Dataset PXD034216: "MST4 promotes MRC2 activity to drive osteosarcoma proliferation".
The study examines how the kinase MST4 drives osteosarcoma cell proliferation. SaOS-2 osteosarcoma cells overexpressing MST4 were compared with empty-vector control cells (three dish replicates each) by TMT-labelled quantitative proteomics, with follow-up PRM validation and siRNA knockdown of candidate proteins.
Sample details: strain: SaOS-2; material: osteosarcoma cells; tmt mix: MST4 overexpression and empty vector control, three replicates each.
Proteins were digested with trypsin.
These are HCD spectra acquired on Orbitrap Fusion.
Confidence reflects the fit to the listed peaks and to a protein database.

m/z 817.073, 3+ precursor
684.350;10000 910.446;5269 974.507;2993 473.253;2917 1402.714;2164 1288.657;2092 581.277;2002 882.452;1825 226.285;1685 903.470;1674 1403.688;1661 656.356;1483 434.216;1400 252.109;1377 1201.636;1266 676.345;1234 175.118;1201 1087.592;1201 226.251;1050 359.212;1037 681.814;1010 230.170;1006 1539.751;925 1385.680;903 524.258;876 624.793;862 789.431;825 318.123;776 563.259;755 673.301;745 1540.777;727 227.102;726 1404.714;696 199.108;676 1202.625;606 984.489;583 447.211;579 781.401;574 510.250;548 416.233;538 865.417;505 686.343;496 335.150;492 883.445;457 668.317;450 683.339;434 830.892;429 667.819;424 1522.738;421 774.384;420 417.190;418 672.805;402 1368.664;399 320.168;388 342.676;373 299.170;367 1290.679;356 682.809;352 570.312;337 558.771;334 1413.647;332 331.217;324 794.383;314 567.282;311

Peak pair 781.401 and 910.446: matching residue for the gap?
The two peaks differ by 129.045; this matches glutamate (E), residue mass 129.043.

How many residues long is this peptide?
Residue count: 20.

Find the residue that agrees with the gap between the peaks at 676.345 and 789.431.
A gap of 113.086 fits leucine or isoleucine (L/I), residue mass 113.084.

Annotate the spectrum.
- y1, 175.118
- int. PE-28, 199.108
- int. PE, 227.102
- tag ion, 230.170
- int. HN, 252.109
- int. NLA, 299.170
- y2-17, 318.123
- a1, 331.217
- y2, 335.150
- b1, 359.212
- b2, 416.233
- y3-17, 417.190
- y3, 434.216
- b3, 473.253
- b8^2, 524.258
- y4, 563.259
- b4, 570.312
- b9^2, 581.277
- b10^2, 624.793
- a5, 656.356
- b11-18^2, 672.805
- b11-17^2, 673.301
- y5, 676.345
- b11^2, 681.814
- b5, 684.350
- b6, 781.401
- y6, 789.431
- b14^2, 830.892
- a7, 882.452
- y15^2, 883.445
- y7, 903.470
- b7, 910.446
- y8, 974.507
- y9, 1087.592
- y10, 1201.636
- y11, 1288.657
- y12-17, 1385.680
- y12, 1402.714
- y13-17, 1522.738
- y13, 1539.751

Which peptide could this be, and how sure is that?
[TMT6plex]-EGGPNPEHNSNLANILEVC[Carbamidomethyl]R - 99%